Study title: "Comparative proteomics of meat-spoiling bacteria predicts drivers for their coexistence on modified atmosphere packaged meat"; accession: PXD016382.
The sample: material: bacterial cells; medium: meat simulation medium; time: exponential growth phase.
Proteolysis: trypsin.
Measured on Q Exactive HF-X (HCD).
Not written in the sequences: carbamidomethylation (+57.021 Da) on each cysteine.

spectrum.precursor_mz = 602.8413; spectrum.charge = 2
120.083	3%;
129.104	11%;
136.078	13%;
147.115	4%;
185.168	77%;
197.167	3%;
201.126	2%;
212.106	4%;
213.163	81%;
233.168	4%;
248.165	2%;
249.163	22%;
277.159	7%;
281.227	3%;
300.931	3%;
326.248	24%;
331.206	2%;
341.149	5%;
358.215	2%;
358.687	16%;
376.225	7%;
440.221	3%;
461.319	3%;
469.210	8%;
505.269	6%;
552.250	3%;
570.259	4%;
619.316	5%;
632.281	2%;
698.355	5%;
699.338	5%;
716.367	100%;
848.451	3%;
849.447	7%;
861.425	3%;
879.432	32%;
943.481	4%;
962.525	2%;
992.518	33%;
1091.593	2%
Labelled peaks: 129.104 y1-H2O+; 136.078 imm(Y); 147.115 y1+; 185.168 a2+; 212.106 internal PN; 213.163 b2+; 248.165 y2+; 249.163 internal LY-CO; 277.159 internal LY; 326.248 b3+; 341.149 internal PNE; 358.215 y3-H2O+; 358.687 y6++; 376.225 y3+; 440.221 y7++; 469.210 internal PNEQ; 505.269 y4+; 570.259 internal PNEQT; 619.316 y5+; 698.355 y6-H2O+; 699.338 y6-NH3+; 716.367 y6+; 861.425 y7-H2O+; 879.432 y7+; 992.518 y8+; 1091.593 y9+
Match: LVLYPNEQTK
Confidence: 99%
PTMs: none
Calculated mass: 1203.6499 Da
Error: +15.0 ppm
Intensity explained: 91%
Protein's organism: Carnobacterium divergens
Neutral mass: 1203.668 Da
Residues the ladder does not order: none